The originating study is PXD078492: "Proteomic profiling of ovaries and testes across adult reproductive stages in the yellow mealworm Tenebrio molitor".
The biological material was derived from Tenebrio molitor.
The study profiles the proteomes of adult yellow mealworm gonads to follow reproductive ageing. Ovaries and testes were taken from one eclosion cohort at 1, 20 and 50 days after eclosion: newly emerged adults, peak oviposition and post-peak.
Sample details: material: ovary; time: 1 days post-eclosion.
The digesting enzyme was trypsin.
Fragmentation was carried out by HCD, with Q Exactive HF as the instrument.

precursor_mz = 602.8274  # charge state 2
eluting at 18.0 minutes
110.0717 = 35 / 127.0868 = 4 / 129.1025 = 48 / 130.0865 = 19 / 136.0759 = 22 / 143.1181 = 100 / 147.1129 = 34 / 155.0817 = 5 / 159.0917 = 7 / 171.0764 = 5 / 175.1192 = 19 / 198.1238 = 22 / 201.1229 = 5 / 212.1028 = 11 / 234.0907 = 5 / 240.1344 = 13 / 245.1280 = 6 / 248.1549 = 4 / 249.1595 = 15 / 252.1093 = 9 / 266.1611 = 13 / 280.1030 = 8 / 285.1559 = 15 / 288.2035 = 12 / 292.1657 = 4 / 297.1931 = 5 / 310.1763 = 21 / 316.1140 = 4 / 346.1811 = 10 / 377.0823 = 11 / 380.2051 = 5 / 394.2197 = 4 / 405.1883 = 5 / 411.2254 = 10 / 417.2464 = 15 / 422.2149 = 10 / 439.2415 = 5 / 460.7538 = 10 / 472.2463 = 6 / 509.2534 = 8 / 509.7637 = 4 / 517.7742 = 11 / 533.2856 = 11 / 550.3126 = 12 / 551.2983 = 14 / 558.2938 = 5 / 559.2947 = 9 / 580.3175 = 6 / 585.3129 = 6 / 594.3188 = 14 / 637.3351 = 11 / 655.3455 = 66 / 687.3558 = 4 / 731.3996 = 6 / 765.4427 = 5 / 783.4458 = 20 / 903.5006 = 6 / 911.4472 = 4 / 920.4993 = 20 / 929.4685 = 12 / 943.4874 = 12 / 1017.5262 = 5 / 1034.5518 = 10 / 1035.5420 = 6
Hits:
1. [+57.0215]-LNHKPFTYK	0.90
Modifications: carbamidomethylation on the N-terminus
Molecular formula: C57H85N15O14
Monoisotopic mass: 1203.6400 Da
Mass error: +0.2 ppm
Bonds covered: 8 of 8
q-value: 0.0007
Observed mass: 1203.640 Da
Fragment annotation:
143.1181,a1
655.3455,y5
129.1025,y1-H2O
110.0717,Imm-H
147.1129,y1
136.0759,Imm-Y
310.1763,y2
920.4993,y7
783.4458,y6
130.0865,y1-NH3
285.1559,b2
594.3188,p-NH3²⁺
266.1611,int(HK)
550.3126,b4
533.2856,b4-NH3
517.7742,y8²⁺
637.3351,y5-H2O
422.2149,b3
411.2254,y3
1034.5518,y8
460.7538,y7²⁺
252.1093,int(NH)
245.1280,int(PF)
380.2051,int(NHK)
558.2938,y4
439.2415,b7-H2O²⁺
405.1883,b3-NH3
292.1657,y2-H2O
394.2197,a3